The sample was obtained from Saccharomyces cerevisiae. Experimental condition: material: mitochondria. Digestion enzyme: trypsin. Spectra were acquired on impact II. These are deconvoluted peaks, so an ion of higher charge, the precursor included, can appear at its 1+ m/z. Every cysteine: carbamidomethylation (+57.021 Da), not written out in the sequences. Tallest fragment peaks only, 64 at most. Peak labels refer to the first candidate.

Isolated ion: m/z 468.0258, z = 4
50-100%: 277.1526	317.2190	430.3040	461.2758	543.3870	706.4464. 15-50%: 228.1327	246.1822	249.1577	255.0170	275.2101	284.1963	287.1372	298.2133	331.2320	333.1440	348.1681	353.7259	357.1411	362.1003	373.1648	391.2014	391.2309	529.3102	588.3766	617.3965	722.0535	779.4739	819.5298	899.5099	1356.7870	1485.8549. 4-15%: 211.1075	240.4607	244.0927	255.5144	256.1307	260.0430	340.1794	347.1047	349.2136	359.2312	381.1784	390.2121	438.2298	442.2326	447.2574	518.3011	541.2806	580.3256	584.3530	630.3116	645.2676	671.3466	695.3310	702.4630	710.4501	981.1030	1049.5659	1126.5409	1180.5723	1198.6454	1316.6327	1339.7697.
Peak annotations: 331.23 y3+ +LAK, 588.38 y5+ +KE, 1485.85 y13+, 438.23 b5-NH3+
First choice: VGNIAREESVILKELAK
Confidence in the match: 0.60
Other contenders: none found
Measured neutral mass: 1868.074 Da